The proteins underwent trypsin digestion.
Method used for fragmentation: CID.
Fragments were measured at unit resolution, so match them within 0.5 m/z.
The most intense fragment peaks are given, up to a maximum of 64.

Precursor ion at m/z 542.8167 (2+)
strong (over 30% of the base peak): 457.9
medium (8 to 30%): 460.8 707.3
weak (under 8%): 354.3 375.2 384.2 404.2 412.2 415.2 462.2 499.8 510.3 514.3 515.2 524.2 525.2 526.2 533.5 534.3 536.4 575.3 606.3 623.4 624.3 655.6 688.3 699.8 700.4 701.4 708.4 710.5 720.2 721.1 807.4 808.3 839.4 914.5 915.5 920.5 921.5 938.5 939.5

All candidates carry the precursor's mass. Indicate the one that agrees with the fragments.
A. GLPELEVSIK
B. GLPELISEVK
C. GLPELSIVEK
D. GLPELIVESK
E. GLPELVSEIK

Candidate B: GLPELISEVK. Count the b and y ions that match: 7 for A, 12 for B, 9 for C, 9 for D and 7 for E.

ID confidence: 99%
Annotated peaks: 457.9 -> y8^2 | 938.5 -> b9 | 914.5 -> y8 | 462.2 -> y4 | 623.4 -> b6 | 939.5 -> b9+i | 915.5 -> y8+i | 375.2 -> y3 | 920.5 -> b9-18 | 710.5 -> b7 | 624.3 -> b6+i | 921.5 -> b9-18+i